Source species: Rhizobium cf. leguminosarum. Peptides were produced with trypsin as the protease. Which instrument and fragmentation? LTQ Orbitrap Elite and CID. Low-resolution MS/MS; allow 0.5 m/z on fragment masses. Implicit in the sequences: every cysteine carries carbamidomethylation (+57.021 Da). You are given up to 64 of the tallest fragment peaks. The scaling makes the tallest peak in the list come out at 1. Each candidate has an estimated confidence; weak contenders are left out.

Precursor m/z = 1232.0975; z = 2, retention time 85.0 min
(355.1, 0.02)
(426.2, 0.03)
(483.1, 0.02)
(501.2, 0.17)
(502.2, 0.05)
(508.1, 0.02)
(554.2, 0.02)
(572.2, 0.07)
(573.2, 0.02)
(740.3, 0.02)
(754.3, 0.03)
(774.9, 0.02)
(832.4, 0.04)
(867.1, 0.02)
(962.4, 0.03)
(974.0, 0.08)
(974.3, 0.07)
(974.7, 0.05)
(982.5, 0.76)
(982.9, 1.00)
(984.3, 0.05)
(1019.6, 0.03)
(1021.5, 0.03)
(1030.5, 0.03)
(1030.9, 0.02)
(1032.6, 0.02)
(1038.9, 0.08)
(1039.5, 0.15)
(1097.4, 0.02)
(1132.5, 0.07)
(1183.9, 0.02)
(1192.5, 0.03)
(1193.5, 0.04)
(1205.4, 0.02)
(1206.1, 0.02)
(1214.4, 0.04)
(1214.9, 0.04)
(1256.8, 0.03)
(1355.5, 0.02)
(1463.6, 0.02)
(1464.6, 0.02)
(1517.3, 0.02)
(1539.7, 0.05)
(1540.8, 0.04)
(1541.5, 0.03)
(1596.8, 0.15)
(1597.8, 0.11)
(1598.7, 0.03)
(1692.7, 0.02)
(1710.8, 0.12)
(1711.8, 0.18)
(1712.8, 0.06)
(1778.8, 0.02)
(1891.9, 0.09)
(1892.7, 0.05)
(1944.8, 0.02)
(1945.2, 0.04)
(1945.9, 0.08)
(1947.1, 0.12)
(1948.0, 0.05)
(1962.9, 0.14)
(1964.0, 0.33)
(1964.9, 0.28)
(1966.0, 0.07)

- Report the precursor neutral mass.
  A neutral mass of 2462.180 Da follows from (m/z − 1.00728) × 2.

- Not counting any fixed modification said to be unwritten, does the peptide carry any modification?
  The answer is no.

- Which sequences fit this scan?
  TVADIPGVNGPSYCAEFLAPEQK
Posterior probability: 0.99

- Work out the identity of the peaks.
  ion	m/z
y4+	501.2
y4+ isotope	502.2
y5-H2O+	554.2
y5+	572.2
y5+ isotope	573.2
y7+	832.4
y18++	982.9
b11+	1021.5
y9+	1032.6
y19++	1038.9
y10+	1192.5
y13+	1539.7
y13+ isotope	1540.8
y14+	1596.8
y14+ isotope	1597.8
y15-H2O+	1692.7
y15+	1710.8
b17+	1778.8
b18+	1891.9
b18+ isotope	1892.7
b19-NH3+ or y18-H2O+	1945.9
b19+	1962.9
y18+	1964.0
y18+ isotope	1964.9

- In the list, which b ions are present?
  b11, b17, b18 and b19.

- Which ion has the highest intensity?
  m/z 982.9 is assigned as y18++, that is, the last 18 residues (PGVNGPSYCAEFLAPEQK), charge 2+.

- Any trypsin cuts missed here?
  No missed cleavages.

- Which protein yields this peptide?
  Uncharacterized protein (A4A59_36185, A0A154IR08, Rhizobium leguminosarum), residues 113 to 135 (other genes whose proteins hold it: 8).